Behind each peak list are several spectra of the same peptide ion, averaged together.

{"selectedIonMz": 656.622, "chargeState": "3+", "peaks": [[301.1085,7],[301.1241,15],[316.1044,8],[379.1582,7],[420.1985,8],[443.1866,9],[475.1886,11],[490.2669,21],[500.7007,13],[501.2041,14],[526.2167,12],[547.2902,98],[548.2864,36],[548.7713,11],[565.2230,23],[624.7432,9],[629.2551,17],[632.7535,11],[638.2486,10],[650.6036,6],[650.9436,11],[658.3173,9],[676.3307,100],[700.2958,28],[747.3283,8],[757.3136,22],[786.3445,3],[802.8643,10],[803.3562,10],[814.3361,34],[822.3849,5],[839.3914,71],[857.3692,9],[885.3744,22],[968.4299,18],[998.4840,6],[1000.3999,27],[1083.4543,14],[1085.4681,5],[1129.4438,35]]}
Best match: YHSSPGAGGADEYEGPAFR
Posterior probability: 99%
Molecular formula: C86H118N24O30 | Calculated monoisotopic mass: 1966.8446 Da
Matched peaks:
mz,ion
301.1085,internal GGAD
301.1241,b2
316.1044,internal ADE
379.1582,b8²⁺
420.1985,y7²⁺
443.1866,b10²⁺
475.1886,b4
490.2669,y4
500.7007,b11²⁺
501.2041,b11²⁺+i
547.2902,y5
548.2864,y5+i
565.2230,b12²⁺
629.2551,b6
650.6036,prec-H2O³⁺
650.9436,prec-NH3³⁺
658.3173,y6-H2O
676.3307,y6
700.2958,b7
747.3283,y15²⁺
757.3136,b8
786.3445,a9
814.3361,b9
839.3914,y7
857.3692,a10
885.3744,b10
968.4299,y8
1000.3999,b11
1083.4543,y9
1129.4438,b12

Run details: The sample was sourced from Zea mays. Acquired with CID fragmentation.